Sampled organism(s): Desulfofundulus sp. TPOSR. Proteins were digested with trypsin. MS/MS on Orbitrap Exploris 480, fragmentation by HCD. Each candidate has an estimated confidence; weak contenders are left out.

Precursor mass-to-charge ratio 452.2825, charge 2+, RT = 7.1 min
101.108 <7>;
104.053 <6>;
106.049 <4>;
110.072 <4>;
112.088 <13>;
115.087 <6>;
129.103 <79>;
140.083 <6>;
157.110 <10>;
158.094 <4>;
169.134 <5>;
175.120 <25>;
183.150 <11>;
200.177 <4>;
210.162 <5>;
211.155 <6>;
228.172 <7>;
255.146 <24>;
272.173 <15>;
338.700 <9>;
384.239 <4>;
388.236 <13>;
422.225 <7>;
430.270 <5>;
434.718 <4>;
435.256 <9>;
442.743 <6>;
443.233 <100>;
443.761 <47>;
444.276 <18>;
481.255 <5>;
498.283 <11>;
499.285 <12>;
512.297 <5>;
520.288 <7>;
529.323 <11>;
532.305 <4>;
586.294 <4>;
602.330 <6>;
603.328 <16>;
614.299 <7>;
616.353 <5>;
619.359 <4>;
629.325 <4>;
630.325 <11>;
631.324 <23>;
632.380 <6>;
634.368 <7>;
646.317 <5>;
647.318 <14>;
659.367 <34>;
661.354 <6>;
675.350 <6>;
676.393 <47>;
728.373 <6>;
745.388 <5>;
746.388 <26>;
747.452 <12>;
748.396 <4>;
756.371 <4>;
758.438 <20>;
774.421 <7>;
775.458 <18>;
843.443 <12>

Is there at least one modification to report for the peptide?
Modifications to report: none.

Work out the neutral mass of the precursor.
Mass (neutral) 902.550 Da, computed as (m/z − 1.00728) × 2.

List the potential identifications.
KVFTRPR 0.99

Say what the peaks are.
175.120 -> y1 | 272.173 -> y2 | 529.323 -> y4 | 676.393 -> y5 | 338.700 -> y5^2 | 775.458 -> y6 | 388.236 -> y6^2 | 228.172 -> b2 | 157.110 -> y1-H2O | 158.094 -> y1-NH3 | 255.146 -> y2-NH3 | 512.297 -> y4-NH3 | 659.367 -> y5-NH3 | 758.438 -> y6-NH3 | 210.162 -> b2-H2O | 101.108 -> a1 | 200.177 -> a2 | 112.088 -> imm(R-NH3)

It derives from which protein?
2-oxoglutarate ferredoxin oxidoreductase subunit beta (SAMN02745219_02231, A0A1M6I7J2, Desulfofundulus thermosubterraneus), residues 3 to 9.

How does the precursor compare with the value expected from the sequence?
The expected m/z is 452.2798, making the error +6.0 ppm.